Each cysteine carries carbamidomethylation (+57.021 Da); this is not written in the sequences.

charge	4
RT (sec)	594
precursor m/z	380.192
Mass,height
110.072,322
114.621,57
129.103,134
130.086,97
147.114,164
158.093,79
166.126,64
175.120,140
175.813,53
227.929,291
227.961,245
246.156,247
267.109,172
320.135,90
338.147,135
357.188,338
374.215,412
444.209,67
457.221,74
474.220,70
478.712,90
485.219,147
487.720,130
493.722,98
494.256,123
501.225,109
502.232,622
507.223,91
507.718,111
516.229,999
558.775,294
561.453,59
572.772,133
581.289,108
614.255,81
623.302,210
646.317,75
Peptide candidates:
  NREDRESSGLQAR 99%
Modified residues: none; Elemental formula: C58H100N24O24; Monoisotopic mass: 1516.7342 Da; Backbone bonds with an ion: 6 of 12; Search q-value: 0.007; Order not shown by the fragments: N1-S7
Ions assigned: y1-NH3 158.093; y1 175.120; y2 246.156; y3-NH3 357.188; y3 374.215; b7++ 444.209; b8-H2O++ 478.712; b8++ 487.720; b9-H2O++ 507.223; b9-NH3++ 507.718; b9++ 516.229; b10++ 572.772

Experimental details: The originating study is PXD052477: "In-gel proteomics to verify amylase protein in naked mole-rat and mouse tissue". Species listed for the study: Mus musculus and Heterocephalus glaber. Conditions of this sample: extract: in-gel tryptic digest. The digest was prepared with trypsin. MS instrument: Orbitrap Exploris 480 | fragmentation: HCD.